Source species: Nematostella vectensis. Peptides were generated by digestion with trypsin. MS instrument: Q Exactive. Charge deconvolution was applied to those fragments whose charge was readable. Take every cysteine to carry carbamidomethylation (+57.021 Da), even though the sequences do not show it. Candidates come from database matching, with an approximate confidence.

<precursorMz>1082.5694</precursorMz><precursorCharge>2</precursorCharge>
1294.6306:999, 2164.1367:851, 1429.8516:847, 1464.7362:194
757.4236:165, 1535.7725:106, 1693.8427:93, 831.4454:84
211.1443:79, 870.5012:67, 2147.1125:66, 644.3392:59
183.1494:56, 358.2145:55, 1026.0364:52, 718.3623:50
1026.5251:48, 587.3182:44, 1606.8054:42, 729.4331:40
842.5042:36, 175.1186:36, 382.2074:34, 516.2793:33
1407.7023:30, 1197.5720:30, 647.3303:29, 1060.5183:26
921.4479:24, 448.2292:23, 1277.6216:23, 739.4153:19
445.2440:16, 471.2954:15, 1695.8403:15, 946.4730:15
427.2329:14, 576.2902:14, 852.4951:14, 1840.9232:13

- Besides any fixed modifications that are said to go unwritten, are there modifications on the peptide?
  No modifications to list.

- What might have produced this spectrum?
  IPIFSAAGLPHNDIAAQICR
Reliability: 0.99

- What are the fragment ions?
  y1 = 175.12; y3 = 448.23; y4 = 576.29; y5 = 647.33; y6 = 718.36; y7 = 831.45; y8 = 946.47; y9 = 1060.52; y10 = 1197.57; y11 = 1294.63; y12 = 1407.70; y13 = 1464.74; y14 = 1535.77; y15 = 1606.81; y16 = 1693.84; y17 = 1840.92; y19^2 = 1026.04; b2 = 211.14; b4 = 471.30; b8 = 757.42; b9 = 870.50; y11-NH3 = 1277.62; b8-H2O = 739.42; b9-H2O = 852.50; a2 = 183.15; a8 = 729.43; prec = 2164.14; PIF internal = 358.21; PIFS internal = 445.24; PIFSA internal = 516.28; PIFSAA internal = 587.32

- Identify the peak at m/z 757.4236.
  The ion b8 accounts for m/z 757.4236: the first 8 residues (IPIFSAAG), charge 1+.

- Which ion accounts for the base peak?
  That's y11 at m/z 1294.6306, in other words the last 11 residues (PHNDIAAQICR), charge 1+.